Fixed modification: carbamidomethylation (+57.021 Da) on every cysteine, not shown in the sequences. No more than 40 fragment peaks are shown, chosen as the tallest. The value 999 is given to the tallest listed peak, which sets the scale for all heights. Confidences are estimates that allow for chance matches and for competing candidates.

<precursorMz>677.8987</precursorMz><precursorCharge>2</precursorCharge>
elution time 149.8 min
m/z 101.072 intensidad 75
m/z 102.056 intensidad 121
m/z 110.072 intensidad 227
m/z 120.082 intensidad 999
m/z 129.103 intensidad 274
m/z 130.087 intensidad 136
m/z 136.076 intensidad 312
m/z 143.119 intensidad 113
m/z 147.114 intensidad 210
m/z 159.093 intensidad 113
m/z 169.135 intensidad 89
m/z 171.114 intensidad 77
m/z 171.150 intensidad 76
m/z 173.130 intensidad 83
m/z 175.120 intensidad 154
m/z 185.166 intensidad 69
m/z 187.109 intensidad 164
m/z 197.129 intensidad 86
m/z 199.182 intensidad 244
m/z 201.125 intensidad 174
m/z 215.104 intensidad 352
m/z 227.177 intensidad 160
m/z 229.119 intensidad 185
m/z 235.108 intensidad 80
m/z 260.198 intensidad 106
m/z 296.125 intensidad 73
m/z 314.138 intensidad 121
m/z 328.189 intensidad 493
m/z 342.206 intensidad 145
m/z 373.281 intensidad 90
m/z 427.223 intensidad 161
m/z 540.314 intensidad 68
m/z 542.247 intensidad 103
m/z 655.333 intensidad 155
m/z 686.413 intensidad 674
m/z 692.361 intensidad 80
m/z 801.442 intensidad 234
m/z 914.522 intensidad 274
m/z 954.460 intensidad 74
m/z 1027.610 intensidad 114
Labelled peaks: [(147.114, "y1 +K"), (260.198, "y2 +L"), (373.281, "y3 +L"), (686.413, "y6 +PSE"), (801.442, "y7 +D"), (914.522, "y8 +L"), (1027.610, "y9 +L"), (215.104, "b2 +VD"), (328.189, "b3 +L"), (129.103, "y1-18"), (130.087, "y1-17"), (187.109, "a2"), (296.125, "internal PSE-18"), (314.138, "internal PSE"), (342.206, "internal DLL"), (427.223, "internal PSEL"), (102.056, "immonium E")]
Candidate: VDLLLDPSELLK
How sure: 99%
PTMs: none
Elemental formula: C62H107N13O20
Calculated monoisotopic mass: 1353.7755 Da
Precursor mass error: +5.4 ppm
Matched intensity: 50%
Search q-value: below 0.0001
Source protein: Cleavage and polyadenylation specificity factor subunit 2 (CAALFM_C303260WA, A0A1D8PJN1)
Location: 310-321
Species: Candida albicans
Residues the ladder does not order: V1-D2, P7-E9

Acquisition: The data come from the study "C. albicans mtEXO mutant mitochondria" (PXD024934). This one is from Candida albicans. The sample: material: isolated mitochondria; extract: FASP trypsin digest. Proteins were digested with trypsin. The instrument was LTQ Orbitrap Elite, and the fragmentation method was HCD.